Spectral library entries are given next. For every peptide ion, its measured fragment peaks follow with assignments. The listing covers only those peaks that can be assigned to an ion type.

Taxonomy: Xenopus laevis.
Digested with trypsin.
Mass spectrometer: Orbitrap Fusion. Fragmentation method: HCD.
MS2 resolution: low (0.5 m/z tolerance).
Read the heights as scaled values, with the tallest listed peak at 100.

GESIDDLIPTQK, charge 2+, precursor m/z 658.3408
129.11/8 y1-H2O
147.13/5 y1
159.04/13 a2
187.03/24 b2
256.06/11 b3-H2O
258.05/8 y2-NH3
274.07/17 b3
376.18/7 y3
455.18/19 y4-H2O
473.17/100 y4
586.24/13 y5
587.19/4 y5 13C
599.15/4 b6-H2O
617.19/3 b6
699.41/5 y6
712.25/4 b7-H2O
713.31/2 b7-H2O 13C
730.29/3 b7
814.36/8 y7
825.36/2 b8-H2O
929.40/26 y8
930.37/17 y8 13C
1042.62/4 y9
1129.47/6 y10
1130.47/6 y10 13C
Certainty: confident, 99%

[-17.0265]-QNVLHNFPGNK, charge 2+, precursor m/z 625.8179
129.00/100 y1-H2O
147.08/47 y1
226.07/25 b2
261.18/17 y2
297.12/32 a3
318.12/17 y3
325.07/36 b3
398.12/15 y4-NH3
407.16/51 y7^2
415.23/83 y4
416.19/25 y4 13C
562.21/32 y5
575.13/34 b5
676.25/25 y6
689.23/51 b6
690.27/22 b6 13C
813.34/41 y7
814.32/21 y7 13C
836.30/57 b7
837.32/23 b7 13C
926.36/17 y8
927.51/9 y8 13C
990.41/18 b9
991.37/12 b9 13C
1104.39/15 b10
1105.46/10 b10 13C
Certainty: confident, 99%

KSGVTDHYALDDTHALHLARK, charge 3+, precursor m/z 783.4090
129.06/100 y1-H2O
135.97/16 imm(Y)
147.11/16 y1
372.01/13 b4
388.09/24 y10^3
487.41/22 y4
624.38/38 y5
806.27/21 b15^2
808.51/25 y7
881.09/47 y15^2
988.95/31 y17^2
1046.50/19 y9
1110.63/54 y20^2
1302.49/12 b12
1460.57/13 y13
Certainty: confident, 99%